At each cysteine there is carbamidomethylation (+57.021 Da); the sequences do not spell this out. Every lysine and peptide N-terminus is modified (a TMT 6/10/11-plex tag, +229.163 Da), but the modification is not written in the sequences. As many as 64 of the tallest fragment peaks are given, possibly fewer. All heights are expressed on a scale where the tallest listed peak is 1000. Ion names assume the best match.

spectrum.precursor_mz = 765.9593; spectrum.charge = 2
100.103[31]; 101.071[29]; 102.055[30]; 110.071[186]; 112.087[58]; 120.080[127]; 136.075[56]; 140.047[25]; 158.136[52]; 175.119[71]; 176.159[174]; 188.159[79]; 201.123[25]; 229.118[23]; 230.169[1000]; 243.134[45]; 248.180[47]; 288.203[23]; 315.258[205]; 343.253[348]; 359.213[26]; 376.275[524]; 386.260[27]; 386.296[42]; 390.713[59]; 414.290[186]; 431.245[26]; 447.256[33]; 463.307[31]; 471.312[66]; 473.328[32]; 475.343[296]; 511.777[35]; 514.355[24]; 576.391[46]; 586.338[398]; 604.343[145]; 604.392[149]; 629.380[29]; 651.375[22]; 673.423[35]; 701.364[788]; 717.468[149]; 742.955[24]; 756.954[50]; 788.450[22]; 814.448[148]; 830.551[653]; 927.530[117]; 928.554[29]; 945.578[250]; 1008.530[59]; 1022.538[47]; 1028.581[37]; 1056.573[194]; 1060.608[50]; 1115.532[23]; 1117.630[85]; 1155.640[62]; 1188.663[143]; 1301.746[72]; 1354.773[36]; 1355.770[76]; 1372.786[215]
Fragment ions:
376.275 y1 +K
475.343 y2 +V
717.468 y4 +LE
830.551 y5 +L
945.578 y6 +N(+0.98)
1060.608 y7 +D
1117.630 y8 +G
1188.663 y9 +A
343.253 b1 +L
414.290 b2 +A
471.312 b3 +G
586.338 b4 +D
701.364 b5 +N(+0.98)
814.448 b6 +L
927.530 b7 +L
1056.573 b8 +E
1155.640 b9 +V
928.554 y6-NH3
315.258 a1
386.296 a2
1028.581 a8
756.954 precursor-H2O²⁺
201.123 internal N(+0.98)L-CO
229.118 internal N(+0.98)L
243.134 internal LE
102.055 imm(E)
230.169 cleaved tag
Proposed peptides: {"LAGDN(+0.98)LLEVK": "firm, 99%"}
PTMs: deamidation on N5
Molecular formula: C63[13C]8H121N13[15N]2O21
Error: -2.0 ppm
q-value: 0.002
Neutral mass: 1529.904 Da

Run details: Taxon: Nematostella vectensis. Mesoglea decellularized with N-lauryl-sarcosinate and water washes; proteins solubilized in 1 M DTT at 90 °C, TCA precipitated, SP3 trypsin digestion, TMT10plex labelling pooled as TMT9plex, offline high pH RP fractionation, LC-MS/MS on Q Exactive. Sample conditions: material: decellularized mesoglea (extracellular matrix). Proteins were proteolysed with trypsin. Instrument = Q Exactive.